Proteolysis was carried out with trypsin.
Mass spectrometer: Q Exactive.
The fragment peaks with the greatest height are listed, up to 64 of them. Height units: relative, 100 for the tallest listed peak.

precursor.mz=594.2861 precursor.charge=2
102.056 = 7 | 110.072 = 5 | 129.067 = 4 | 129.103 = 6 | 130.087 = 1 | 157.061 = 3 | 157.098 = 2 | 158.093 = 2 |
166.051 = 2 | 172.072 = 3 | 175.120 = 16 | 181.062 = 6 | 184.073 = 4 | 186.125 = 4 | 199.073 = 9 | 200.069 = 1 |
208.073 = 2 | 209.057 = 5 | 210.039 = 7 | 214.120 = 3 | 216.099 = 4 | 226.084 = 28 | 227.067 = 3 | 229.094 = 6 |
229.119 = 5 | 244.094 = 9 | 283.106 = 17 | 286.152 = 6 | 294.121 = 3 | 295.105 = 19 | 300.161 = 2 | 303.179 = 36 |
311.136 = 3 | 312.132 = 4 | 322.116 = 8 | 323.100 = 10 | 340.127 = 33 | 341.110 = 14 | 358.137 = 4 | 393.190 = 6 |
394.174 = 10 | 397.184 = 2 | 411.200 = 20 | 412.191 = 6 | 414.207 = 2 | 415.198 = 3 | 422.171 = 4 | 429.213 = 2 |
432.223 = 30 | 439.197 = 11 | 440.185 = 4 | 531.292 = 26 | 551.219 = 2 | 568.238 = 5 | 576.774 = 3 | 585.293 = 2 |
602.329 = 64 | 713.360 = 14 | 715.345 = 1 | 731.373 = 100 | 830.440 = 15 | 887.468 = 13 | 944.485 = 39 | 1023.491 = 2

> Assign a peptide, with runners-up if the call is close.
ENGGVEAVEQR [secure]

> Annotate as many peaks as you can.
ion	m/z
y6	731.37
y5	602.33
y9	944.49
y2	303.18
b4-18	340.13
y3	432.22
b2-18	226.08
y4	531.29
b3-18	283.11
y1	175.12
y7	830.44
y6-18	713.36
b4-17	341.11
y8	887.47
b5-18	439.20
b2	244.09
a1	102.06
int NGG	229.09
int GV-28	129.10
y2-17	286.15
int VE	229.12
b6-18	568.24
a2	216.10
b4	358.14
y3-17	415.20
int NG	172.07
int GGV	214.12
b2-17	227.07
y1-17	158.09
int GV	157.10